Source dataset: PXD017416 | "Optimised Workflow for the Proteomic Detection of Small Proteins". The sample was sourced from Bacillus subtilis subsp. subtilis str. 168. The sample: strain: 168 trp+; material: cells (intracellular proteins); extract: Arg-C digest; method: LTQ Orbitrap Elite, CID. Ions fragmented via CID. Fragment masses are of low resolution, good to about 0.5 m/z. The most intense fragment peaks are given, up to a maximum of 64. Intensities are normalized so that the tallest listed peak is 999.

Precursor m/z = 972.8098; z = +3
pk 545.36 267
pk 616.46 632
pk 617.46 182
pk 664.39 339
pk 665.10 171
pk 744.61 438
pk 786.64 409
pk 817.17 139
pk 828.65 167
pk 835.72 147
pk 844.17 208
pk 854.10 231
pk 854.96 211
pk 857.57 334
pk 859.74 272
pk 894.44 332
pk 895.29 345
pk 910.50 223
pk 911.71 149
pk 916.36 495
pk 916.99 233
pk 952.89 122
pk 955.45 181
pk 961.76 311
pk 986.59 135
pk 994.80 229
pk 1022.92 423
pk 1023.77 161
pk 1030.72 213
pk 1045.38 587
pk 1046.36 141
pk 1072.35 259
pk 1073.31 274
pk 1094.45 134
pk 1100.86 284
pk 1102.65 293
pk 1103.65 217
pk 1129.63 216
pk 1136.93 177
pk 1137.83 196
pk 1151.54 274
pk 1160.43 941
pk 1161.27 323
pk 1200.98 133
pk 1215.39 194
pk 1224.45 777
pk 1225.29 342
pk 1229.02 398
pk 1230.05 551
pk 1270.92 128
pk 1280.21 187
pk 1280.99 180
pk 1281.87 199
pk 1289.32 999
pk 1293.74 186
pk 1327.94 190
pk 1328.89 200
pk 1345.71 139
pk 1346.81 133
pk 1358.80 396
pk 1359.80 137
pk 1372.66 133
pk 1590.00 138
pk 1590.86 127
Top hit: GLGIEKDDTTVTDEDVQNELKALQER
Conf.: confident
Lower-ranked matches: none close
Mods: none; Elemental formula: C121H202N34O49; Calculated mass: 2915.4360 Da; Precursor mass error: -9.7 ppm; Intensity explained: 51%; Protein match: Trigger factor (tig, P80698); Residues: 123-148; Protein's organism: Bacillus subtilis; Observed mass: 2915.408 Da
Fragment ions: {"1160.43": "y20++", "1224.45": "y21++", "616.46": "y5", "1045.38": "y18++", "916.36": "y24+++", "744.61": "y6", "786.64": "y13++", "1229.02": "y10", "664.39": "y11++ or b13-H2O++", "857.57": "y7", "894.44": "y15++", "1102.65": "y19++", "1100.86": "y9", "859.74": "y22+++", "545.36": "y4", "994.80": "y17++", "1129.63": "b11", "1030.72": "b10 or b19++", "844.17": "y14++", "1215.39": "y21-H2O++", "1327.94": "y11", "617.46": "y5 M+1", "828.65": "b8", "1345.71": "b13", "1590.00": "b15", "986.59": "y8", "1346.81": "b13 M+1", "1590.86": "b15 M+1"}